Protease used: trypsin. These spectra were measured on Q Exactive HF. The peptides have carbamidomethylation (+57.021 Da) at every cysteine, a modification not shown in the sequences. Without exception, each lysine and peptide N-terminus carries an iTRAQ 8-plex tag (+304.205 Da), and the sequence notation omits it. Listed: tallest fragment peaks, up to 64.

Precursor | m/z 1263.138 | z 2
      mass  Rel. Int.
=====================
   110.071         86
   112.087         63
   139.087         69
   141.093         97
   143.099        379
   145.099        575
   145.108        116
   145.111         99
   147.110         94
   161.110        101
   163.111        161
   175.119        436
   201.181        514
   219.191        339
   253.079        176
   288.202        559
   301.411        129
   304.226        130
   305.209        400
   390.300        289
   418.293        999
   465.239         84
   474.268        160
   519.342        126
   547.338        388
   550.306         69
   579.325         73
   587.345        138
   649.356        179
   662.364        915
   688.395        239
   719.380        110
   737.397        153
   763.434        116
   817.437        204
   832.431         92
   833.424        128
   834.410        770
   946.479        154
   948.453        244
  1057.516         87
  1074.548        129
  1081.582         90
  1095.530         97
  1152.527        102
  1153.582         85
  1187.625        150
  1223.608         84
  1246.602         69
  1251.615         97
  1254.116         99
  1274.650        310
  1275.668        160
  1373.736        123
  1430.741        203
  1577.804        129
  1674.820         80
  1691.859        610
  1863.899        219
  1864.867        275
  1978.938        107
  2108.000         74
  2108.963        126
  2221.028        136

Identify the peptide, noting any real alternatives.
IEDGN(deam)NFGVSIQEETLGEIR
P(correct): 98%

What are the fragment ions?
- y1 +R, 175.119
- y2 +I, 288.202
- y4 +GE, 474.268
- y5 +L, 587.345
- y6 +T, 688.395
- y7 +E, 817.437
- y8 +E, 946.479
- y9 +Q, 1074.548
- y10 +I, 1187.625
- y11 +S, 1274.650
- y12 +V, 1373.736
- y13 +G, 1430.741
- y14 +F, 1577.804
- y15 +N, 1691.859
- y17 +GN(deam), 1863.899
- y18 +D, 1978.938
- y19 +E, 2108.000
- b1 +I, 418.293
- b2 +E, 547.338
- b3 +D, 662.364
- b4 +G, 719.380
- b5 +N(deam), 834.410
- b6 +N, 948.453
- b7 +F, 1095.530
- b8 +G, 1152.527
- b9 +V, 1251.615
- y9-NH3, 1057.516
- y15-NH3, 1674.820
- b18-NH3, 2221.028
- a1, 390.300
- a2, 519.342
- a9, 1223.608
- prec-H2O(2+), 1254.116
- Imm-R-NH3, 112.087
- whole tag, 305.209

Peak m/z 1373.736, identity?
At m/z 1373.736: y12, corresponding to the last 12 residues (VSIQEETLGEIR), charge 1+.

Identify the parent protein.
Proteasome activator complex subunit 3 (C7M84_012967, A0A423SXS8), residues 131 to 150.